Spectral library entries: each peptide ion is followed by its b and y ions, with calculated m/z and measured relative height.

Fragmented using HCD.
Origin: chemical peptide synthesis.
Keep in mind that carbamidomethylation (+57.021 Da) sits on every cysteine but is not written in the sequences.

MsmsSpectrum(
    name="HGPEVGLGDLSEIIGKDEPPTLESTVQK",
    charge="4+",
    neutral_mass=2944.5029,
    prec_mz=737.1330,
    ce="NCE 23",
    data={147.113: (79, "y1"), 195.088: (20, "b2"), 275.171: (23, "y2"), 345.682: (34, "b7(2+)"), 346.185: (24, "y6(2+)"), 374.240: (18, "y3"), 402.727: (16, "y7(2+)"), 421.183: (22, "b4"), 431.706: (34, "b9(2+)"), 475.287: (28, "y4"), 488.248: (98, "b10(2+)"), 501.777: (53, "y9(2+)"), 520.251: (58, "b5"), 531.764: (51, "b11(2+)"), 550.303: (411, "y10(2+)"), 562.320: (86, "y5"), 577.273: (52, "b6"), 596.286: (24, "b12(2+)"), 648.662: (18, "b19(3+)"), 652.828: (77, "b13(2+)"), 672.338: (21, "y12(2+)"), 690.357: (83, "b7"), 691.362: (177, "y6"), 709.370: (49, "b14(2+)"), 736.386: (61, "y13(2+)"), 737.880: (999, "b15(2+)"), 747.378: (34, "b8"), 764.896: (185, "y14(2+)"), 804.446: (105, "y7"), 809.427: (19, "y23(3+)"), 821.438: (177, "y15(2+)"), 859.441: (109, "b17(2+)"), 862.405: (223, "b9"), 877.980: (83, "y16(2+)"), 885.464: (29, "y25(3+)"), 891.120: (38, "b26(3+)"), 905.494: (85, "y8"), 923.963: (666, "b18(2+)"), 942.502: (49, "y17(2+)"), 972.489: (86, "b19(2+)"), 975.489: (109, "b10"), 986.018: (157, "y18(2+)"), 1002.547: (166, "y9"), 1042.560: (17, "y19(2+)"), 1062.521: (57, "b11"), 1071.539: (54, "b21(2+)"), 1099.599: (72, "y10"), 1100.073: (17, "y20(2+)"), 1128.584: (40, "y21(2+)"), 1191.564: (118, "b12"), 1304.648: (50, "b13"), 1417.732: (21, "b14")}
)

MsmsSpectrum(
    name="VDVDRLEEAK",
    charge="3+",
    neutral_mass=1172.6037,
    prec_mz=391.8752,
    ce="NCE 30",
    data={147.113: (430, "y1"), 215.103: (136, "b2"), 218.150: (380, "y2"), 347.193: (40, "y3"), 373.214: (68, "y6(2+)"), 430.727: (46, "y7(2+)"), 480.261: (449, "y8(2+)"), 537.775: (999, "y9(2+)"), 860.447: (43, "y7")}
)

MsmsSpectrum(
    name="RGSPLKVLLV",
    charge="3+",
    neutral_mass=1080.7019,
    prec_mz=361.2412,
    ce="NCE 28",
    data={118.086: (999, "y1"), 231.170: (150, "y2"), 301.162: (343, "b3"), 320.200: (163, "b6(2+)"), 369.735: (540, "b7(2+)"), 426.277: (735, "b8(2+)"), 511.299: (766, "b5"), 571.418: (86, "y5"), 639.394: (726, "b6"), 738.462: (149, "b7"), 851.546: (126, "b8")}
)

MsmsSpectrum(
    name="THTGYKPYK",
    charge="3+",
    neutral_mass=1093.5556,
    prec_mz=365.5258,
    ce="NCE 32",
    data={147.113: (526, "y1"), 204.118: (297, "y3(2+)"), 239.114: (999, "b2"), 310.176: (693, "y2"), 340.162: (135, "b3"), 378.208: (31, "y6(2+)"), 397.183: (160, "b4"), 407.229: (750, "y3"), 428.732: (37, "y7(2+)"), 535.324: (94, "y4"), 560.246: (73, "b5"), 755.409: (45, "y6")}
)

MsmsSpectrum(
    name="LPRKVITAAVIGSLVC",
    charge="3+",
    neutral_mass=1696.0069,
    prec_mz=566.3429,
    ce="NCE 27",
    data={179.048: (999, "y1"), 278.117: (252, "y2"), 367.245: (7, "b3"), 391.201: (9, "y3"), 475.811: (29, "b9(2+)"), 525.345: (154, "b10(2+)"), 535.254: (5, "y5"), 581.887: (153, "b11(2+)"), 594.409: (14, "b5"), 610.398: (86, "b12(2+)"), 648.339: (6, "y6"), 653.914: (449, "b13(2+)"), 707.493: (17, "b6"), 710.456: (405, "b14(2+)"), 759.990: (284, "b15(2+)"), 808.540: (5, "b7"), 879.577: (5, "b8"), 950.615: (27, "b9"), 1049.683: (38, "b10"), 1162.767: (10, "b11"), 1219.788: (7, "b12"), 1306.821: (11, "b13")}
)

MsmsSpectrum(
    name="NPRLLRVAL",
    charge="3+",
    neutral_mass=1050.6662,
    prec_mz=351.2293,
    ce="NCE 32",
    data={132.102: (434, "y1"), 203.139: (133, "y2"), 368.204: (37, "b3"), 375.740: (223, "b6(2+)"), 420.793: (82, "y7(2+)"), 425.275: (76, "b7(2+)"), 458.309: (298, "y4"), 460.793: (122, "b8(2+)"), 469.319: (999, "y8(2+)"), 481.288: (33, "b4"), 571.393: (270, "y5"), 684.477: (364, "y6")}
)

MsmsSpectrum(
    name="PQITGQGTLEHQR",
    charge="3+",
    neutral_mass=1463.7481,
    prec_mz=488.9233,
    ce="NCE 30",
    data={175.119: (181, "y1"), 220.622: (167, "y3(2+)"), 226.119: (999, "b2"), 285.143: (41, "y4(2+)"), 303.178: (217, "y2"), 339.203: (234, "b3"), 341.685: (184, "y5(2+)"), 392.209: (123, "y6(2+)"), 420.720: (148, "y7(2+)"), 440.236: (613, "y3"), 484.749: (67, "y8(2+)"), 497.272: (83, "b5"), 513.260: (389, "y9(2+)"), 563.784: (715, "y10(2+)"), 569.279: (652, "y4"), 581.796: (32, "b11(2+)"), 620.326: (687, "y11(2+)"), 625.330: (85, "b6"), 645.826: (25, "b12(2+)"), 682.352: (480, "b7"), 682.363: (480, "y5"), 684.355: (166, "y12(2+)"), 783.400: (213, "b8"), 783.411: (213, "y6"), 840.432: (415, "y7"), 968.491: (50, "y8"), 1025.512: (179, "y9"), 1025.526: (179, "b10"), 1126.560: (115, "y10")}
)

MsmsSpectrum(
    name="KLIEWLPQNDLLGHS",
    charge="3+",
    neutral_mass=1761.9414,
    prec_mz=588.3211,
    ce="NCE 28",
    data={106.050: (92, "y1"), 242.186: (45, "b2"), 243.109: (91, "y2"), 300.130: (99, "y3"), 335.700: (17, "b5(2+)"), 355.270: (61, "b3"), 378.188: (11, "y7(2+)"), 392.242: (15, "b6(2+)"), 413.214: (113, "y4"), 442.217: (13, "y8(2+)"), 484.313: (59, "b4"), 490.743: (999, "y9(2+)"), 526.298: (122, "y5"), 547.285: (109, "y10(2+)"), 619.332: (25, "b10(2+)"), 641.325: (99, "y6"), 670.392: (368, "b5"), 755.368: (232, "y7"), 783.476: (616, "b6"), 880.529: (16, "b7"), 883.427: (57, "y8"), 980.480: (275, "y9"), 1008.588: (37, "b8")}
)

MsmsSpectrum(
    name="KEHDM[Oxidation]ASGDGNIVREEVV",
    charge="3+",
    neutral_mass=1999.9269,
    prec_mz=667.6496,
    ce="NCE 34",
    data={118.086: (832, "y1"), 217.155: (224, "y2"), 255.619: (26, "b4(2+)"), 258.145: (63, "b2"), 329.137: (77, "b5(2+)"), 364.655: (139, "b6(2+)"), 395.204: (188, "b3"), 408.171: (145, "b7(2+)"), 436.682: (51, "b8(2+)"), 494.195: (267, "b9(2+)"), 510.231: (329, "b4"), 522.706: (139, "b10(2+)"), 579.728: (323, "b11(2+)"), 631.341: (423, "y5"), 637.323: (134, "y12(2+)"), 657.266: (121, "b5"), 728.303: (151, "b6"), 730.409: (999, "y6"), 763.854: (51, "b14(2+)"), 815.335: (93, "b7"), 828.376: (124, "b15(2+)"), 843.493: (306, "y7"), 872.357: (62, "b8"), 892.897: (781, "b16(2+)"), 942.431: (208, "b17(2+)"), 957.536: (112, "y8"), 987.384: (105, "b9"), 1014.558: (134, "y9"), 1044.405: (63, "b10"), 1158.448: (149, "b11"), 1186.606: (60, "y11")}
)

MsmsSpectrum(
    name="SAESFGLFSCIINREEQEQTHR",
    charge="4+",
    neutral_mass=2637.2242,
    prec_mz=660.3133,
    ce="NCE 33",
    data={159.076: (538, "b2"), 175.119: (222, "y1"), 207.116: (308, "y3(2+)"), 288.119: (205, "b3"), 312.178: (29, "y2"), 375.151: (84, "b4"), 413.226: (63, "y3"), 518.266: (27, "y12(3+)"), 571.609: (43, "y13(3+)"), 579.241: (32, "b6"), 600.620: (39, "y14(3+)"), 606.789: (79, "y9(2+)"), 649.643: (125, "y15(3+)"), 663.811: (265, "y10(2+)"), 670.327: (78, "y5"), 687.337: (44, "y16(3+)"), 692.325: (33, "b7"), 706.345: (46, "y17(3+)"), 720.353: (478, "y11(2+)"), 755.367: (57, "y18(3+)"), 776.895: (397, "y12(2+)"), 798.385: (77, "y6"), 856.910: (436, "y13(2+)"), 900.426: (999, "y14(2+)"), 973.961: (713, "y15(2+)"), 1030.503: (87, "y16(2+)"), 1059.013: (365, "y17(2+)"), 1132.547: (35, "y18(2+)")}
)

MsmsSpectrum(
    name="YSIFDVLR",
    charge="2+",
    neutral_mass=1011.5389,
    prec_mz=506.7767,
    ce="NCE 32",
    data={175.119: (77, "y1"), 251.103: (199, "b2"), 288.203: (32, "y2"), 325.187: (9, "y5(2+)"), 364.187: (10, "b3"), 381.729: (13, "y6(2+)"), 387.271: (176, "y3"), 502.298: (216, "y4"), 649.367: (999, "y5"), 762.451: (357, "y6"), 849.483: (433, "y7")}
)

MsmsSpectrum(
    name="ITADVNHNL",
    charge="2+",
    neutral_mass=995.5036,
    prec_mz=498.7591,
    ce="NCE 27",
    data={132.102: (61, "y1"), 215.139: (416, "b2"), 246.145: (18, "y2"), 383.204: (132, "y3"), 391.693: (16, "y7(2+)"), 401.203: (35, "b4"), 433.212: (18, "b8(2+)"), 442.217: (14, "y8(2+)"), 497.247: (140, "y4"), 596.315: (131, "y5"), 711.342: (264, "y6"), 751.373: (19, "b7"), 782.379: (999, "y7"), 865.416: (76, "b8"), 883.427: (675, "y8")}
)

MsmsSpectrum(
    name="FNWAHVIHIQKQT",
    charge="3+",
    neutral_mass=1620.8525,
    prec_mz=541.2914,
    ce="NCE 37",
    data={120.066: (357, "y1"), 248.124: (292, "y2"), 262.119: (999, "b2"), 376.219: (446, "y3"), 448.198: (161, "b3"), 483.790: (207, "y8(2+)"), 503.256: (55, "b8(2+)"), 504.278: (80, "y4"), 552.320: (81, "y9(2+)"), 617.362: (352, "y5"), 656.294: (82, "b5"), 754.421: (226, "y6"), 755.362: (215, "b6"), 867.505: (236, "y7"), 868.446: (104, "b7"), 966.573: (99, "y8")}
)